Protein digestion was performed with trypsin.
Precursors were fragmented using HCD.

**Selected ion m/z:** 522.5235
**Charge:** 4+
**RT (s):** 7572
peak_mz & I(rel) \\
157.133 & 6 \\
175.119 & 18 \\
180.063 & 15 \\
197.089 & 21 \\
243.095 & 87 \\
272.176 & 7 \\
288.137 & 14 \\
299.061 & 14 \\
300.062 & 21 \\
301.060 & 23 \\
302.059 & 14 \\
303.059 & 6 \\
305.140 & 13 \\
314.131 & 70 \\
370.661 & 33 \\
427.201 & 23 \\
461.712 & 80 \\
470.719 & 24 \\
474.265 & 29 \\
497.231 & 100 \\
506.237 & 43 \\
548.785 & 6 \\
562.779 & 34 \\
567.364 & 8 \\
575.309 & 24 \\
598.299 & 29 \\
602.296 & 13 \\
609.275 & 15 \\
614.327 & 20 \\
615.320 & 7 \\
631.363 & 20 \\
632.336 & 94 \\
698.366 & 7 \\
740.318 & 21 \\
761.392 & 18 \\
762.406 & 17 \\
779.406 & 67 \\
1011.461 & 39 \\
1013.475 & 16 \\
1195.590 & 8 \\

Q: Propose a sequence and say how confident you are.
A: DRHAEMLSALALFGTGLER
Confidence: 0.99

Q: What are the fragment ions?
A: 175.119 = y(1) +R, 474.265 = y(4) +GLE, 575.309 = y(5) +T, 632.336 = y(6) +G, 779.406 = y(7) +F, 609.275 = b(5), 305.140 = b(5)^2+, 740.318 = b(6) +M, 370.661 = b(6)^2+, 427.201 = b(7)^2+ +L, 470.719 = b(8)^2+ +S, 1011.461 = b(9) +A, 506.237 = b(9)^2+, 562.779 = b(10)^2+ +L, 1195.590 = b(11) +A, 598.299 = b(11)^2+, 614.327 = y(6)-18, 761.392 = y(7)-18, 461.712 = b(8)-18^2+, 497.231 = b(9)-18^2+

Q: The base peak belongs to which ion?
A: At m/z 497.231: b(9)-18^2+, corresponding to the first 9 residues (DRHAEMLSA), charge 2+ after loss of water.

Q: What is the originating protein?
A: Adenylosuccinate lyase (B9G79_09340, A0A1Z3N8F3, Bdellovibrio bacteriovorus), residues 217 to 235.

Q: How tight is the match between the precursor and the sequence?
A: From the calculated m/z, 522.5230, an error of +0.9 ppm follows.